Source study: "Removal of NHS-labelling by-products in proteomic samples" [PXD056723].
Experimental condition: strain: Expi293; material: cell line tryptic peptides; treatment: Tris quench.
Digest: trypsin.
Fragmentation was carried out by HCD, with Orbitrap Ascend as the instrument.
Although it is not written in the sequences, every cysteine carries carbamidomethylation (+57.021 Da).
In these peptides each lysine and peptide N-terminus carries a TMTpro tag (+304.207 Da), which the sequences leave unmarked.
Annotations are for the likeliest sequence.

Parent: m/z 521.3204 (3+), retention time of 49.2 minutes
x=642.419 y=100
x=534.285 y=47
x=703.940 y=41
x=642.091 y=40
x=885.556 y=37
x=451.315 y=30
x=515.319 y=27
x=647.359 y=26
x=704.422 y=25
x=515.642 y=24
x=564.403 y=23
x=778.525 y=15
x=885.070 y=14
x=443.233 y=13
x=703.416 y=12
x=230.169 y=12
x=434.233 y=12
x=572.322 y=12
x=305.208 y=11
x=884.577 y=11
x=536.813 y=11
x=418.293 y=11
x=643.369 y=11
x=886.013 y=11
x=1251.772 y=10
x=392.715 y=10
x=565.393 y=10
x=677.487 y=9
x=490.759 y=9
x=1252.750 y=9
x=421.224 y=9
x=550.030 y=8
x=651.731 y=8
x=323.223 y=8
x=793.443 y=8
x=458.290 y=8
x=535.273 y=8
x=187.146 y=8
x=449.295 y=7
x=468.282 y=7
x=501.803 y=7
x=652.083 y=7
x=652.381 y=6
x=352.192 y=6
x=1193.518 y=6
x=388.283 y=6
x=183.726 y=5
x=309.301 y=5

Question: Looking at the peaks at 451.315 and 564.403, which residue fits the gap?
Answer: A gap of 113.088 fits leucine or isoleucine (L/I), residue mass 113.084.

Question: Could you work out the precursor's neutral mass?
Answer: 1560.939 Da, which is the difference m/z − 1.00728 multiplied by 3.

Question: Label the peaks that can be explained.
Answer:
534.29 b2
451.32 y1
515.32 prec-H2O^3+
647.36 b3
515.64 prec-NH3^3+
564.40 y2
778.53 y4
443.23 b5^2+
434.23 b5-H2O^2+
392.72 b4^2+
677.49 y3
458.29 y5^2+
449.30 y5-H2O^2+
352.19 IHT internal

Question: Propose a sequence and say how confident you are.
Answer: NDIHTLLK
Confidence in the match: very high, 99%